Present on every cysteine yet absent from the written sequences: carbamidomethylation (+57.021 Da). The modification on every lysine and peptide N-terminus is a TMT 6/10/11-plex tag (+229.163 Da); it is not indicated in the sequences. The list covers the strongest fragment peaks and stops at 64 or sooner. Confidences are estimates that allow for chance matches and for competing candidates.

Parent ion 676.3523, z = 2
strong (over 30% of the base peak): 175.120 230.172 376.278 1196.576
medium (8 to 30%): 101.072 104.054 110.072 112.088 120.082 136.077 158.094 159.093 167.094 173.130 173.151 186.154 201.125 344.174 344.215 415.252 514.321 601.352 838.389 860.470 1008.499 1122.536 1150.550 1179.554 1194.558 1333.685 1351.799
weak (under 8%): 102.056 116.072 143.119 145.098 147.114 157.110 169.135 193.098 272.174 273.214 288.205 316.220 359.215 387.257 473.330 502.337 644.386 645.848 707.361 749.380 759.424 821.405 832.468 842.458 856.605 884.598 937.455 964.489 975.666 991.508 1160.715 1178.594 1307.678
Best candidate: NAVSTGTMWR
Match confidence: confident, 99%
Chemical formula: C55[13C]4H95N16[15N]O17S; Calculated mass: 1350.6917 Da; Precursor mass error: -1.2 ppm; Bonds covered: 8 of 9; Species: Cupriavidus necator; Precursor neutral mass: 1350.690 Da; Order taken from the database: T5-G6
Fragment ions: 104.054 immonium M; 112.088 immonium R-NH3; 157.110 y1-H2O; 158.094 y1-NH3; 159.093 immonium W; 175.120 y1; 230.172 tag ion; 316.220 a1; 344.174 y2-NH3; 344.215 b1; 387.257 a2; 415.252 b2; 514.321 b3; 601.352 b4; 759.424 b6; 838.389 y7; 842.458 b7-H2O; 860.470 b7; 937.455 y8; 991.508 b8; 1008.499 y9

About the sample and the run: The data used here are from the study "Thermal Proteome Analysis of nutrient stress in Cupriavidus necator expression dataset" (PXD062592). The sample analysed here came from Cupriavidus necator H16. The protease here was trypsin. What were the spectra measured on? Q Exactive. The peak lists were processed by MaxQuant, which moves fragments of known charge to their 1+ m/z.